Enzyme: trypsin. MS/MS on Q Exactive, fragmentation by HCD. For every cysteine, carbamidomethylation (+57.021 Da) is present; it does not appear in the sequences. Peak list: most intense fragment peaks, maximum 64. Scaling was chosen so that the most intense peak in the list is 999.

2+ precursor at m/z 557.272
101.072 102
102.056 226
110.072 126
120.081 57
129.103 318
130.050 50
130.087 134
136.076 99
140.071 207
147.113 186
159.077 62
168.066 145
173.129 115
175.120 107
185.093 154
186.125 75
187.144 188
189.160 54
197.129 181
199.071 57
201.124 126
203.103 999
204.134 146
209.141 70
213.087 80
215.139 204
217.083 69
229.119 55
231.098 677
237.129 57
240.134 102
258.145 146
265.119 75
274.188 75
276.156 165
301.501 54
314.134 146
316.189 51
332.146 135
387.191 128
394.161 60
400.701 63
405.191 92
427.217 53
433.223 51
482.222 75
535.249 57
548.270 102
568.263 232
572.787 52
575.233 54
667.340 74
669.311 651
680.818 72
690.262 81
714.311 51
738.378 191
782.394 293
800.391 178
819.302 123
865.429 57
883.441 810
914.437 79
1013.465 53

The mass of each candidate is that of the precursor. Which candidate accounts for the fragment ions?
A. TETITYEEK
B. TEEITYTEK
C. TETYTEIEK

TETITYEEK (A).

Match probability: 90%
Fragment ions:
ion	m/z
y_1	147.113
y_2	276.156
y_4	568.263
y_5	669.311
y_6	782.394
y_7	883.441
b_2	231.098
b_3	332.146
y_1-H2O	129.103
y_1-NH3	130.087
y_2-H2O	258.145
y_3-H2O	387.191
y_7-H2O	865.429
y_7-H2O(2+)	433.223
b_2-H2O	213.087
b_3-H2O	314.134
b_4-H2O	427.217
a_2	203.103
prec-H2O(2+)	548.270
internal TI-CO	187.144
internal TI-H2O	197.129
internal TI	215.139
internal TY	265.119
internal TIT	316.189
internal TYE	394.161
imm(E)	102.056
imm(Y)	136.076